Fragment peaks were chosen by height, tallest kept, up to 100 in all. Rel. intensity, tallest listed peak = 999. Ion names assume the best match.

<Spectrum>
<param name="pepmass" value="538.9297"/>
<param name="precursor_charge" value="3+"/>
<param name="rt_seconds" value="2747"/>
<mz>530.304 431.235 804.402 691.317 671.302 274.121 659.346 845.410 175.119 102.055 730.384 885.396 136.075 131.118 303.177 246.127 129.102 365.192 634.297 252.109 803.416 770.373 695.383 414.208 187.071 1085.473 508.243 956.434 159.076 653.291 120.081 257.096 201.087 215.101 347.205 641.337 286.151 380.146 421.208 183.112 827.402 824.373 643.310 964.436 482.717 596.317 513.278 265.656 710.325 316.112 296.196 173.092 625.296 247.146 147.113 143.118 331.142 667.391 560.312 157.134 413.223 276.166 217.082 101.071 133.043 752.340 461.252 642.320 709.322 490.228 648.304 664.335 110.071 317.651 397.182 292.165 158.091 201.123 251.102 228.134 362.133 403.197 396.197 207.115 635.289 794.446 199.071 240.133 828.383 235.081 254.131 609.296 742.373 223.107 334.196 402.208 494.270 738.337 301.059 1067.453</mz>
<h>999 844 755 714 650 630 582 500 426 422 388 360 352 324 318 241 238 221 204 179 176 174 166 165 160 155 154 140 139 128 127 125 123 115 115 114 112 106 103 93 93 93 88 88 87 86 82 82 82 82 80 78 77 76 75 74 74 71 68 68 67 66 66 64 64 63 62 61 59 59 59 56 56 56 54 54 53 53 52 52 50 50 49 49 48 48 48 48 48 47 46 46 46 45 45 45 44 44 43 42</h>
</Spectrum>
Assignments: y4 530.30, y3 431.24, b5 671.30, y5 659.35, y7 845.41, y1 175.12, Imm-E 102.06, y6 730.38, b7 885.40, Imm-Y 136.08, y2 303.18, b6 770.37, y3-NH3 414.21, DA internal 187.07, b9 1085.47, b4 508.24, b8 956.43, DA-CO internal 159.08, b5-H2O 653.29, AE internal 201.09, VD internal 215.10, y5-H2O 641.34, y2-NH3 286.15, YES internal 380.15, b3 421.21, y7-H2O 827.40, a5 643.31, y4-NH3 513.28, y4 2+ 265.66, DAE internal 316.11, AE-CO internal 173.09, y3-H2O 413.22, ES internal 217.08, Imm-Q 101.07, y5-NH3 642.32, b4-H2O 490.23, b2 292.17, y1-NH3 158.09, SY internal 251.10, VQ internal 228.13, YES-H2O internal 362.13, b3-H2O 403.20, ES-H2O internal 199.07, y7-NH3 828.38, a6 742.37, SY-CO internal 223.11
Putative peptide: KYESYVDAEVQQR [confident]
Modifications: none; Monoisotopic mass: 1613.7686 Da; Precursor mass error: -0.8 ppm; Matched intensity: 57%; Bonds covered: 11 of 12; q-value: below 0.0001; Stretches of unproven order: K1-Y2

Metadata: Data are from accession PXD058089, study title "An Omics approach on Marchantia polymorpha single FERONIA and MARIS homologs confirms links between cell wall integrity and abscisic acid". The origin of the sample is Marchantia polymorpha. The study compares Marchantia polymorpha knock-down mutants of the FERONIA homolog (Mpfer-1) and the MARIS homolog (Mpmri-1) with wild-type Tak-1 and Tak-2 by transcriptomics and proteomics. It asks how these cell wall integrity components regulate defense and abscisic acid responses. Experimental condition: run type: fraction series; material: thallus with rhizoids; pooled conditions: Tak-1, Tak-2, Mpfer-1, Mpmri-1; extract: strong cation exchange fractionation; fraction: SCX fraction 8. Protease used: trypsin. Precursors were fragmented using HCD; instrument: Q Exactive Plus.